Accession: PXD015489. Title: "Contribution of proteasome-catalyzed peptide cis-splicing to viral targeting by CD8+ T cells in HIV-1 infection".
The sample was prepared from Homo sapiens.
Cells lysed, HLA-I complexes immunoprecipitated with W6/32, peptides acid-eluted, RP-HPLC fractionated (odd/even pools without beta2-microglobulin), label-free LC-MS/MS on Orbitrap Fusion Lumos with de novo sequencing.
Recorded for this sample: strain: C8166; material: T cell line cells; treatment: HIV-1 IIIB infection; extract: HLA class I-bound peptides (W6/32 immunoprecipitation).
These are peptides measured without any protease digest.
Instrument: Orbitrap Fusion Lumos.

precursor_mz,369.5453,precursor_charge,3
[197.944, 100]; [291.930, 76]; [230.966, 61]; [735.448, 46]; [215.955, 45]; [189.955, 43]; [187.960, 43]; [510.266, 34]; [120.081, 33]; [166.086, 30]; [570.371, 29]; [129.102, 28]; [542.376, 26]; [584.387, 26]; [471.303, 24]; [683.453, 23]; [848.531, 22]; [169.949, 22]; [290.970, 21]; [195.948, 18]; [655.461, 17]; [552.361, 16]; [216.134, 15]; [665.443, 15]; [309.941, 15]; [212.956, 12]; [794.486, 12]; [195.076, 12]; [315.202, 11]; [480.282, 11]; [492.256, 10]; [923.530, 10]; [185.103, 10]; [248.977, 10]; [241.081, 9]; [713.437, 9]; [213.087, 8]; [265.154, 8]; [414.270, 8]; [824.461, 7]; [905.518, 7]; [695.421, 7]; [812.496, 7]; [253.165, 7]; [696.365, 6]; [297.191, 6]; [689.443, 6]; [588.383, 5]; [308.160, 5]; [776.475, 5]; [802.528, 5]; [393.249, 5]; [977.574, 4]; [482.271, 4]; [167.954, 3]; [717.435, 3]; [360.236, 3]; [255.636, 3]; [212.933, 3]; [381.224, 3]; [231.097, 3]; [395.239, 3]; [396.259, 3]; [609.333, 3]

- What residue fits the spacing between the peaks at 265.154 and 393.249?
  Observed 128.095, residue mass 128.095, matched to lysine (K).

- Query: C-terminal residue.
  F = phenylalanine.

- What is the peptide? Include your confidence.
  EELRVSKVF, firm

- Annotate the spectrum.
  imm(F) (120.081), y_1 (166.086), a_2 (231.097), b_2-18 (241.081), b_4-18^2+ (255.636), y_2 (265.154), internal VSK-18 (297.191), internal VSK (315.202), y_3 (393.249), internal VSKV (414.270), internal RVSK (471.303), y_4 (480.282), b_4-18 (510.266), b_5-18 (609.333), b_6-18 (696.365), y_6-18 (717.435), y_6 (735.448), b_7-18 (824.461), y_7 (848.531), b_8-18 (923.530), y_8 (977.574)

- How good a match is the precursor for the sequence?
  Against the calculated m/z of 369.5450, the error is +0.8 ppm.

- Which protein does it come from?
  EPM2A-interacting protein 1 (EPM2AIP1, Q7L775), residues 396 to 404.

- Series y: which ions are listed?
  y1, y2, y3, y4, y6, y7 and y8.

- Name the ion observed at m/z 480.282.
  That's y_4 at m/z 480.282, in other words the last 4 residues (SKVF), charge 1+.